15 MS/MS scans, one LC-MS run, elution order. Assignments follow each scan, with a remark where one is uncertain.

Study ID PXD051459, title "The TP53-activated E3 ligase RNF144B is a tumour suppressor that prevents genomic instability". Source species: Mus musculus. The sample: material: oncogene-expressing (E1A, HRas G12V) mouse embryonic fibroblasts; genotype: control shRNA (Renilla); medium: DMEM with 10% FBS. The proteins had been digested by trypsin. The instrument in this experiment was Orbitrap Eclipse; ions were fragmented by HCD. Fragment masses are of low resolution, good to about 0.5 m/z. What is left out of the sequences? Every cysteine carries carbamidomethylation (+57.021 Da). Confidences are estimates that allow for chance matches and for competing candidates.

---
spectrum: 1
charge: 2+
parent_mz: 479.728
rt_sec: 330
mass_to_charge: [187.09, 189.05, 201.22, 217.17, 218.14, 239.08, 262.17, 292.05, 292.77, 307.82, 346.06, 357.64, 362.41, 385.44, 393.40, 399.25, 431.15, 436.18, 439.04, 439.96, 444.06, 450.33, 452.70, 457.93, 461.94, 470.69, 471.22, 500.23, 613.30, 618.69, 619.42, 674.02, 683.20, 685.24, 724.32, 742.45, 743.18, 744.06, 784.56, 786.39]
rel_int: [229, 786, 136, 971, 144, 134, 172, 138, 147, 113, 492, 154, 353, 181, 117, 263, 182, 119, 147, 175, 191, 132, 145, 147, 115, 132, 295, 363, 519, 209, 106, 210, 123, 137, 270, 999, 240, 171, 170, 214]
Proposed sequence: SEEITHDK (0.99)
Calculated mass: 957.4403 Da
Fragment ions: 262.17 [y2]; 399.25 [y3]; 500.23 [y4]; 613.30 [y5]; 742.45 [y6]; 217.17 [b2]; 346.06 [b3]; 189.05 [a2]; 470.69 [parent-H2O^2]

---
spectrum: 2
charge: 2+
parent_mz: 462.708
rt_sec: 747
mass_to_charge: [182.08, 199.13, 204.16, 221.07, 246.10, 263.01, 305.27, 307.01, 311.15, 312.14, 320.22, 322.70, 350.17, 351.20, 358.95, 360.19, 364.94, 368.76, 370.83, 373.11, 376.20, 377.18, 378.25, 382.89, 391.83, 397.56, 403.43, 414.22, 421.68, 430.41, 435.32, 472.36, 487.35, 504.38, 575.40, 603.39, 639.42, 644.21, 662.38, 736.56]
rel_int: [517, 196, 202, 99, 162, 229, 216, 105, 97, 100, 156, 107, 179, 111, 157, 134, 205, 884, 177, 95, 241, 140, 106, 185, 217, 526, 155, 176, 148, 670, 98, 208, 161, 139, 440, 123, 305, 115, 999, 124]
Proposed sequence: DM(ox)SAQATGK (0.99)
Calculated mass: 923.4018 Da
Fragment ions: 204.16 [y2]; 305.27 [y3]; 376.20 [y4]; 504.38 [y5]; 575.40 [y6]; 662.38 [y7]; 263.01 [b2]; 350.17 [b3]

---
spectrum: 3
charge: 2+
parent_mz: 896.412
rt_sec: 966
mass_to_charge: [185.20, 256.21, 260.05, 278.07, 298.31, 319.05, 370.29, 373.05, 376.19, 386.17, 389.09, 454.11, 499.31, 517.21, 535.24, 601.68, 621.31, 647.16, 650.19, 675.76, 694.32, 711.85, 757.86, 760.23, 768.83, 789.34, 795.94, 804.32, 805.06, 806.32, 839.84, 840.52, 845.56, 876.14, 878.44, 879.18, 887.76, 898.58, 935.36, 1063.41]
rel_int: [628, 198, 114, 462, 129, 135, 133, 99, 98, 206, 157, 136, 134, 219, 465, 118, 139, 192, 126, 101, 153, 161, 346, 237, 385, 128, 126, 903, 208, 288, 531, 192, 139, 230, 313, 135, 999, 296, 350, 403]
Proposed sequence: IAANEETQERDEQMK (0.99)
Calculated mass: 1790.8105 Da
Fragment ions: 278.07 [y2]; 535.24 [y4]; 650.19 [y5]; 806.32 [y6]; 935.36 [y7]; 1063.41 [y8]; 647.16 [y10^2]; 711.85 [y11^2]; 768.83 [y12^2]; 804.32 [y13^2]; 839.84 [y14^2]; 185.20 [b2]; 256.21 [b3]; 370.29 [b4]; 499.31 [b5]; 757.86 [b13^2]; 260.05 [y2-H2O]; 389.09 [y3-NH3]; 517.21 [y4-H2O]; 789.34 [y6-NH3]; 887.76 [parent-H2O^2]

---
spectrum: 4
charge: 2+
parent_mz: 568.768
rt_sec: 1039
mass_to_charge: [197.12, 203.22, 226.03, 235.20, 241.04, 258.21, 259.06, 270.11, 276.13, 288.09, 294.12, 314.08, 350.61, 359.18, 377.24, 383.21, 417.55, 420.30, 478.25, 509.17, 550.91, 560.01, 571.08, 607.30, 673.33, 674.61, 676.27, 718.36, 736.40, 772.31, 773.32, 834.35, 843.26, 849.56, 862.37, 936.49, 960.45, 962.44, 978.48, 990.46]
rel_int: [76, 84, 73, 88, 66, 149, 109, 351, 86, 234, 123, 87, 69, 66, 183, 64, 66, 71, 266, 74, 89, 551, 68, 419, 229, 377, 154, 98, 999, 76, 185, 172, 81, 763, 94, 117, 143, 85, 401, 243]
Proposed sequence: GTELEETTEK (0.99)
Calculated mass: 1135.5245 Da
Fragment ions: 276.13 [y2]; 377.24 [y3]; 478.25 [y4]; 607.30 [y5]; 736.40 [y6]; 849.56 [y7]; 978.48 [y8]; 288.09 [b3]; 990.46 [b9]; 258.21 [y2-H2O]; 359.18 [y3-H2O]; 718.36 [y6-H2O]; 960.45 [y8-H2O]; 270.11 [b3-H2O]; 383.21 [b4-H2O]; 962.44 [a9]; 560.01 [parent-H2O^2]

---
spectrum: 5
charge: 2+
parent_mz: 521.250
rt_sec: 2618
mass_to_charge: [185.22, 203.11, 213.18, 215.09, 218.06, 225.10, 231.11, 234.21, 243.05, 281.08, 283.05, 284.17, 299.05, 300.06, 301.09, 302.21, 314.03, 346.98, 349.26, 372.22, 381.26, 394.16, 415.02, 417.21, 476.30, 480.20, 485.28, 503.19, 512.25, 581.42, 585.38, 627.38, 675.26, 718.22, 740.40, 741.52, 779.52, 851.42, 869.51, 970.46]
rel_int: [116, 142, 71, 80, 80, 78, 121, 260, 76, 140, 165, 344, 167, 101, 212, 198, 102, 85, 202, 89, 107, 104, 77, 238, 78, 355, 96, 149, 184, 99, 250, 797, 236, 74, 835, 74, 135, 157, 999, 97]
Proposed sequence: ATELFMDSK (0.99)
Calculated mass: 1040.4848 Da
Fragment ions: 234.21 [y2]; 349.26 [y3]; 480.20 [y4]; 627.38 [y5]; 740.40 [y6]; 869.51 [y7]; 970.46 [y8]; 302.21 [b3]; 851.42 [y7-H2O]; 284.17 [b3-H2O]; 512.25 [parent-H2O^2]; 741.52 [y6 M+1]

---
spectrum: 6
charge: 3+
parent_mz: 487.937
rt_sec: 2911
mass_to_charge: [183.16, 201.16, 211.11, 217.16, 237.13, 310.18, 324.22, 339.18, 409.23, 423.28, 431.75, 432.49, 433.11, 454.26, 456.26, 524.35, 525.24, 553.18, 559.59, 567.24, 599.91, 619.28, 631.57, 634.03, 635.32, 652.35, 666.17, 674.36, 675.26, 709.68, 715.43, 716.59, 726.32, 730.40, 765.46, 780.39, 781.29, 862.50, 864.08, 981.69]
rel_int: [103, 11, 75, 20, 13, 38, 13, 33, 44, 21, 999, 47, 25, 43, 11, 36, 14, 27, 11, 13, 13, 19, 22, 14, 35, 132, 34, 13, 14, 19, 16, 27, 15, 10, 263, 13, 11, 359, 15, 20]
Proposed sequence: AELAQSDFLRRR (0.50)
Fragment ions: 631.57 [y10^2]; 715.43 [b7]; 183.16 [b2-H2O]; 635.32 [b11-H2O^2]; 431.75 [b8^2 or y6^2]; 862.50 [y6 or b8]

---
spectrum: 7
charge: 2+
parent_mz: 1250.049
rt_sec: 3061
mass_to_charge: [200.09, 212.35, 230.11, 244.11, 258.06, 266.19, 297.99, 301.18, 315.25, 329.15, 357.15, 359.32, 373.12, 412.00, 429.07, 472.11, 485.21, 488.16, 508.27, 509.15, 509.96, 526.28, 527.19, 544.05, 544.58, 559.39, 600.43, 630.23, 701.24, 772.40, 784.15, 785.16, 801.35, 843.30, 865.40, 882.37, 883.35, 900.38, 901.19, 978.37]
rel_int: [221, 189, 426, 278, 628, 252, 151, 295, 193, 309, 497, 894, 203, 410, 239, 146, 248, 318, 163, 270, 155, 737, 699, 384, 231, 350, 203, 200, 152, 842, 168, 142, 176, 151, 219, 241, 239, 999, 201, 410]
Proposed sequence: QTAQDPCVPDSVPGCDAAAAEPSR (0.99)
Calculated mass: 2498.0802 Da
Fragment ions: 359.32 [y3]; 488.16 [y4]; 559.39 [y5]; 630.23 [y6]; 701.24 [y7]; 772.40 [y8]; 978.37 [y19^2]; 230.11 [b2]; 301.18 [b3]; 429.07 [b4]; 544.05 [b5]; 801.35 [b7]; 900.38 [b8]; 244.11 [y2-H2O]; 526.28 [b5-H2O]; 784.15 [b7-NH3]; 882.37 [b8-H2O]; 901.19 [b8 M+1]

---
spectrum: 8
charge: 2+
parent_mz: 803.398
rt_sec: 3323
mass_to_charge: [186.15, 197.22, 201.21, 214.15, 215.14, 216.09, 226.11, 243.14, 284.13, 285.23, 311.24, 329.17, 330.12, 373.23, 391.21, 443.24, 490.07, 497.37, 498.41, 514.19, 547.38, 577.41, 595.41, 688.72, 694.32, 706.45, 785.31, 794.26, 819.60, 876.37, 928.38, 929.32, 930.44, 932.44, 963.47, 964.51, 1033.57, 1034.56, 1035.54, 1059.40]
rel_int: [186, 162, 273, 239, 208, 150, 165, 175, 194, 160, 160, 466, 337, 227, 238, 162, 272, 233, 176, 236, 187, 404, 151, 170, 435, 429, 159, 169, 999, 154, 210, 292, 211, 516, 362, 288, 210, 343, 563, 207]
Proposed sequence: LSQNACILESVSER (0.99)
Calculated mass: 1604.7828 Da
Fragment ions: 391.21 [y3]; 490.07 [y4]; 577.41 [y5]; 706.45 [y6]; 819.60 [y7]; 932.44 [y8]; 201.21 [b2]; 329.17 [b3]; 443.24 [b4]; 514.19 [b5]; 373.23 [y3-H2O]; 311.24 [b3-H2O]; 497.37 [b5-NH3]; 794.26 [parent-H2O^2]

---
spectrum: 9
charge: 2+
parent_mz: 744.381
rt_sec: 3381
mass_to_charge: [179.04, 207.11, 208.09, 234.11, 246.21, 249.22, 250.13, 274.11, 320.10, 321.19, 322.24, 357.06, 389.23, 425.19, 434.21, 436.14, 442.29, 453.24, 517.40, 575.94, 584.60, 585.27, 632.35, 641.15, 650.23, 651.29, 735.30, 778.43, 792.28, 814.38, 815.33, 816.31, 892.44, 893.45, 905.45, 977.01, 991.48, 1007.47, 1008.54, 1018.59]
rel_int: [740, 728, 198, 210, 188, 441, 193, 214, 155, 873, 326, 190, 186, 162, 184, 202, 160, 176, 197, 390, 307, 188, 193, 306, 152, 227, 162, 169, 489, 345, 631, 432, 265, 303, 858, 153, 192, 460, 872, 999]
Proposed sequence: GGNQLLLCDQELK (0.99)
Calculated mass: 1486.7450 Da
Fragment ions: 389.23 [y3]; 517.40 [y4]; 632.35 [y5]; 792.28 [y6]; 905.45 [y7]; 1018.59 [y8]; 357.06 [b4]; 453.24 [b5-NH3]; 442.29 [a5]; 735.30 [parent-H2O^2]

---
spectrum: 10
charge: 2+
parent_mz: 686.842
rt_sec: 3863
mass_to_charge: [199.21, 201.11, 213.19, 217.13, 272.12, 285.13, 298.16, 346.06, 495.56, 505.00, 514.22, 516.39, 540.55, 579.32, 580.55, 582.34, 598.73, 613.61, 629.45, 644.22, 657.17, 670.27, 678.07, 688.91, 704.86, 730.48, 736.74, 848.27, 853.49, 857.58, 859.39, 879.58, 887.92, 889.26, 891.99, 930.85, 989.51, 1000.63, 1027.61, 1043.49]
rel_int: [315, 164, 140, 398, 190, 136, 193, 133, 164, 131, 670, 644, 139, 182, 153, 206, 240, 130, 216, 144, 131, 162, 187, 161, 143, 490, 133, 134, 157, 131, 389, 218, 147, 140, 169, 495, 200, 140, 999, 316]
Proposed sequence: TDEPAETLPLMR (0.99)
Calculated mass: 1371.6704 Da
Fragment ions: 516.39 [y4]; 629.45 [y5]; 730.48 [y6]; 859.39 [y7]; 1027.61 [y9]; 217.13 [b2]; 346.06 [b3]; 514.22 [b5]; 857.58 [b8]; 199.21 [b2-H2O]; 678.07 [parent-H2O^2]

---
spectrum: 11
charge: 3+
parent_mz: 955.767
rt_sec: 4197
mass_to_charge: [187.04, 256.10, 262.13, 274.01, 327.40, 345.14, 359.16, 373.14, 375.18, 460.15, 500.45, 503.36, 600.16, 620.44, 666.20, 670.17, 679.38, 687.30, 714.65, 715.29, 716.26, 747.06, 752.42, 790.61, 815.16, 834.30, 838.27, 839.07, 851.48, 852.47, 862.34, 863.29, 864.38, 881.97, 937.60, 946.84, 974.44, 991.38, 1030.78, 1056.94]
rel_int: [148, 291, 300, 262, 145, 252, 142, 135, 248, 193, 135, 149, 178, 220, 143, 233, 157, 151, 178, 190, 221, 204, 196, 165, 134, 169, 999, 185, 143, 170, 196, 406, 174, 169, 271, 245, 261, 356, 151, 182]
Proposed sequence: GTDVSSAEDPVESTAVVTEQQDNMIDK (0.90)
Calculated mass: 2864.2869 Da
Fragment ions: 262.13 [y2]; 375.18 [y3]; 863.29 [y7]; 991.38 [y8]; 274.01 [b3]; 373.14 [b4]; 460.15 [b5]; 862.34 [b9]; 256.10 [b3-H2O]; 600.16 [b7-H2O]; 679.38 [b14-H2O^2]; 1056.94 [b21-H2O^2]; 345.14 [a4]; 834.30 [a9]; 864.38 [y7 M+1]

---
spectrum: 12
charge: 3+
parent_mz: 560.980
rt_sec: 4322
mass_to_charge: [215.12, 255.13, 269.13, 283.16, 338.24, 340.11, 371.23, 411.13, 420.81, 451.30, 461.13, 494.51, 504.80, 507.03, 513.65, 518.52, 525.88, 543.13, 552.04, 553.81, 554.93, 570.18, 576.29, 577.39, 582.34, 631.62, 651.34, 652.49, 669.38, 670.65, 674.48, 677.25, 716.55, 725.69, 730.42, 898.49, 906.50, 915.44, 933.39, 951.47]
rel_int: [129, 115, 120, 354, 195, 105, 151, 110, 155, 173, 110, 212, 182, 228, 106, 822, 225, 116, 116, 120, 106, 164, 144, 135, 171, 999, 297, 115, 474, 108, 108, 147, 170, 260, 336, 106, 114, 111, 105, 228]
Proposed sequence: HMVTLSPGQVLFVPR (0.99)
Calculated mass: 1679.9181 Da
Fragment ions: 371.23 [y3]; 518.52 [y4]; 631.62 [y5]; 730.42 [y6]; 915.44 [y8]; 507.03 [y9^2]; 269.13 [b2]; 669.38 [b6]; 951.47 [b9]; 525.88 [b10^2]; 255.13 [y2-NH3]; 898.49 [y8-NH3]; 451.30 [b4-H2O]; 651.34 [b6-H2O]; 340.11 [a3]; 582.34 [b5 or b11^2]; 652.49 [b6-H2O M+1]

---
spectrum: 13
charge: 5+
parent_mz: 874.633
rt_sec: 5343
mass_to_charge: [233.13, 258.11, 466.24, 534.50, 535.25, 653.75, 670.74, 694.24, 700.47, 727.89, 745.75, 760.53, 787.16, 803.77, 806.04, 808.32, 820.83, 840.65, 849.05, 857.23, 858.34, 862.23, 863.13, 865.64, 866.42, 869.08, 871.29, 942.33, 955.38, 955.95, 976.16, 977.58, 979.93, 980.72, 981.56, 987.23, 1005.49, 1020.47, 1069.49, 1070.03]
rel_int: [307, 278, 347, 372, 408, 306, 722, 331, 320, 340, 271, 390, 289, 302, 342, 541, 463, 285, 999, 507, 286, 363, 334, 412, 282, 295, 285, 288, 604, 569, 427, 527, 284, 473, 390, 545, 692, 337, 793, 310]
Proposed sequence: RALQAYHLDPQCWGVNVQPYSGSPANFAVYTALVEPHGR (0.90)
Calculated mass: 4368.1287 Da
Fragment ions: 466.24 [y4]; 694.24 [y6]; 987.23 [y19^2]; 840.65 [b7]; 849.05 [b14^2]; 955.38 [b16^2]; 745.75 [b19^3]; 820.83 [y23^3 or b13^2]

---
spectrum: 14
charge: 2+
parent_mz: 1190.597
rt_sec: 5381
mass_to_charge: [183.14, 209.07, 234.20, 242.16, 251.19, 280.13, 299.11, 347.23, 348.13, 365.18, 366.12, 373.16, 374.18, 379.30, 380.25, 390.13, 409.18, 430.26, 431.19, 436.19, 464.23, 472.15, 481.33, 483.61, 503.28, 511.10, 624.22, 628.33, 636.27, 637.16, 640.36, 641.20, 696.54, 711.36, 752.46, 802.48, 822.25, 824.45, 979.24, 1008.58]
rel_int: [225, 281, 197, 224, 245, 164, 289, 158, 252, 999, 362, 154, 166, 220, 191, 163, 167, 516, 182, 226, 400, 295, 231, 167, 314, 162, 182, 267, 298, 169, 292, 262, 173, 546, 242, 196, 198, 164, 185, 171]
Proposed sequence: LNHVGDWGTQFGMLIAHLQDK (0.99)
Calculated mass: 2379.1794 Da
Fragment ions: 390.13 [y3]; 503.28 [y4]; 640.36 [y5]; 711.36 [y6]; 824.45 [y7]; 1008.58 [y18^2]; 365.18 [b3]; 464.23 [b4]; 636.27 [b6]; 822.25 [b7]; 373.16 [y3-NH3]; 347.23 [b3-H2O]; 348.13 [b3-NH3]; 436.19 [a4]

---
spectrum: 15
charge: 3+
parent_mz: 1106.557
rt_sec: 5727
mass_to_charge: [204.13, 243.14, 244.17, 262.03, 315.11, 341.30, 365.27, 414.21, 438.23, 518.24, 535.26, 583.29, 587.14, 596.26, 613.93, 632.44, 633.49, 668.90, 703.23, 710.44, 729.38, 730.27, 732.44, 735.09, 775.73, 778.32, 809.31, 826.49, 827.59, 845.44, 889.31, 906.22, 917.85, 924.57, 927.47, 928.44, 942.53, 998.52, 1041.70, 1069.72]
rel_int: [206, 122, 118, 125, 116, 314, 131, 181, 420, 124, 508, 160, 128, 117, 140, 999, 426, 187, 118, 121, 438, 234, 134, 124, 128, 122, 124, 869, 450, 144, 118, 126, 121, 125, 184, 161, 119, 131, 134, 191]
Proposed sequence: VMTTLSVLLGVDLGSMDEEEEAATPPPPPPPK (0.90)
Calculated mass: 3316.6458 Da
Fragment ions: 244.17 [y2]; 341.30 [y3]; 438.23 [y4]; 535.26 [y5]; 632.44 [y6]; 729.38 [y7]; 365.27 [y7^2]; 826.49 [y8]; 927.47 [y9]; 998.52 [y10]; 1069.72 [y11]; 732.44 [b7]; 845.44 [b8]; 518.24 [y5-NH3 or a5]; 633.49 [y6 M+1]; 730.27 [y7 M+1]; 827.59 [y8 M+1]